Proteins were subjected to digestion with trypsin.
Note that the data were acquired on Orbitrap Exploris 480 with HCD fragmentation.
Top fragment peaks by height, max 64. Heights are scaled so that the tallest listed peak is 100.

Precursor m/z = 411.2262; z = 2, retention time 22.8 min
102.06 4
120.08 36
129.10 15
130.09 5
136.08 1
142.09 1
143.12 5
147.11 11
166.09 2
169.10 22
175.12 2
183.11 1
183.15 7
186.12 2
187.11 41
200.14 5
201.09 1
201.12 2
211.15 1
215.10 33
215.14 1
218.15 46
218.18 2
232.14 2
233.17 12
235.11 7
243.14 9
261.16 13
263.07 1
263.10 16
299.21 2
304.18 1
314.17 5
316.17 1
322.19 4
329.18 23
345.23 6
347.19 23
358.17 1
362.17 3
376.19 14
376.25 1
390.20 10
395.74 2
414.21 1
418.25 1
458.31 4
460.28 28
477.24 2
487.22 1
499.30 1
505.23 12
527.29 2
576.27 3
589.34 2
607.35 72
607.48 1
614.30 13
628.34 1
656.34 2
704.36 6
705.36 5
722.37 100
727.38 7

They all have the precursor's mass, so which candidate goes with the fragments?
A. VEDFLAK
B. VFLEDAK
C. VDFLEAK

Result: C, VDFLEAK. Count the b and y ions that match: 3 for A, 3 for B and 9 for C.

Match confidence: 0.99
Assignments:
* 102.06 = immonium E
* 120.08 = immonium F
* 129.10 = y1-H2O
* 130.09 = y1-NH3
* 147.11 = y1
* 187.11 = a2
* 200.14 = y2-H2O
* 201.09 = int(EA)
* 201.12 = y2-NH3
* 215.10 = b2
* 215.14 = int(LE-CO)
* 218.15 = y2
* 233.17 = int(FL-CO)
* 235.11 = int(DF-CO)
* 243.14 = int(LE)
* 261.16 = int(FL)
* 263.10 = int(DF)
* 304.18 = y5++
* 314.17 = int(LEA)
* 329.18 = y3-H2O
* 347.19 = y3
* 362.17 = b3
* 376.19 = int(DFL)
* 390.20 = int(FLE)
* 460.28 = y4
* 505.23 = int(DFLE)
* 589.34 = y5-H2O
* 607.35 = y5
* 704.36 = y6-H2O
* 722.37 = y6